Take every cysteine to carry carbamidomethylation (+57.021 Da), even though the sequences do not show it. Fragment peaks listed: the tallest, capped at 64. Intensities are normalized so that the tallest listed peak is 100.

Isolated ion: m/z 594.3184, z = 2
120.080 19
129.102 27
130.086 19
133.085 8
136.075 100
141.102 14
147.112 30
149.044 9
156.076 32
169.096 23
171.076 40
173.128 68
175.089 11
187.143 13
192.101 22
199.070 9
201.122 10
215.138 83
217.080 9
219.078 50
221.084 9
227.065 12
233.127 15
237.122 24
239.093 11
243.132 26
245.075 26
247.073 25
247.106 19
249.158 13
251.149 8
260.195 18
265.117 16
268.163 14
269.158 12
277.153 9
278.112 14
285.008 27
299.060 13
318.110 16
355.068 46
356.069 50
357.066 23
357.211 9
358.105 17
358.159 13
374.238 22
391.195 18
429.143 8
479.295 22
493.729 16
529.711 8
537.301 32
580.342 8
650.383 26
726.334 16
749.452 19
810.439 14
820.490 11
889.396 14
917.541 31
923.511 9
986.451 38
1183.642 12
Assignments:
mz,ion
156.08,y1 +H
269.16,y2 +L
479.30,y4 +PL
580.34,y5 +T
810.44,y7 +TE
923.51,y8 +L
265.12,b2 +YT
251.15,y2-H2O
247.11,b2-H2O
237.12,a2
136.08,imm Y
Leading candidate: YTLTETPLLH
Chance of being right: 0.90
Competing matches: none in contention
Mods: none; Elemental formula: C55H86N12O17; Calculated monoisotopic mass: 1186.6234 Da; Precursor error: -1.0 ppm; Explained intensity: 19%; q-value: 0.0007; Peptide ends: one end was not made by the enzyme; Order not shown by the fragments: Y1-T2, T4-E5, P7-L8

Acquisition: The sample material stems from Mus musculus. The sample: strain: C57BL/6J; material: quadriceps muscle; extract: multiplexed kinase inhibitor bead enrichment. Digestion protease: trypsin. Acquired on Q Exactive HF with HCD.